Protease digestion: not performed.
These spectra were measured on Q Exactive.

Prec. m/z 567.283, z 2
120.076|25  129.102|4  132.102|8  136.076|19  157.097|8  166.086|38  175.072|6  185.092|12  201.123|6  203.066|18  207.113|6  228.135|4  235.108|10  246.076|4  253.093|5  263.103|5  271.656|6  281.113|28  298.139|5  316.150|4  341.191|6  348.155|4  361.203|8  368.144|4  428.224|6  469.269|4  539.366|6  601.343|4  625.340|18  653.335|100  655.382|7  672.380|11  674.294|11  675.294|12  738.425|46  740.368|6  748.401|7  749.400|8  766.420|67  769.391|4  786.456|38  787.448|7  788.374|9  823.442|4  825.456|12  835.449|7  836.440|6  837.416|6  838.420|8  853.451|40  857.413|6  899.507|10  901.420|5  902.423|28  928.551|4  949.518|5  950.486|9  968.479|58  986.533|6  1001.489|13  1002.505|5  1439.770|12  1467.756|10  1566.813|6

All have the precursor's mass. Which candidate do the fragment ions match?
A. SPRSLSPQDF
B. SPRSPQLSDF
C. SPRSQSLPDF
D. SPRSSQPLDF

SPRSPQLSDF, listed as B.

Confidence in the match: very strong
Marked peaks: {"166.09": "y1", "281.11": "y2", "368.14": "y3", "185.09": "b2", "341.19": "b3", "428.22": "b4", "653.34": "b6", "766.42": "b7", "853.45": "b8", "968.48": "b9", "263.10": "y2-H2O", "749.40": "b7-NH3", "157.10": "a2", "625.34": "a6", "738.43": "a7", "825.46": "a8", "175.07": "internal SD-CO", "201.12": "internal LS", "203.07": "internal SD", "298.14": "internal LSD-H2O", "316.15": "internal LSD"}